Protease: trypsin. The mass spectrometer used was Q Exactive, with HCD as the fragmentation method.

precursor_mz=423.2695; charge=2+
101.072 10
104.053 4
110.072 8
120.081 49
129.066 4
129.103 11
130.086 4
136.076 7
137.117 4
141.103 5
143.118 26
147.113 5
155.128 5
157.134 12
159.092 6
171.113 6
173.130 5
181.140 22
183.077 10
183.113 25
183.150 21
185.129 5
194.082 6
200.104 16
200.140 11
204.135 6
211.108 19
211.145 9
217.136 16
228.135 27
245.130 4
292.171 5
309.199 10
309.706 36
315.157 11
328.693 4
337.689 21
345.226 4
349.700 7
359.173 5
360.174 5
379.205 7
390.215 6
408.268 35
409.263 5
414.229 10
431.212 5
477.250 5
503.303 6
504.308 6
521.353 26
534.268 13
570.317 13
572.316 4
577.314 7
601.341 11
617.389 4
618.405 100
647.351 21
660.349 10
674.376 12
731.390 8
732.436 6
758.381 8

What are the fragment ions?
immonium Q (101.072), y1 (181.140), a2 (200.140), b2-NH3 (211.108), b2 (228.135), y2-NH3 (292.171), y2 (309.199), y5++ (309.706), y3 (408.268), y4 (521.353), y5 (618.405)

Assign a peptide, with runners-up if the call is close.
LNPLVQR(+6), probability 99%

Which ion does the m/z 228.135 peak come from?
Ion b2 is the peak at m/z 228.135: the first 2 residues (LN), charge 1+.

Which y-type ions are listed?
y1, y2, y3, y4 and y5.

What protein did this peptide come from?
Protein FAM83H (FAM83H, Q6ZRV2), residues 672 to 678.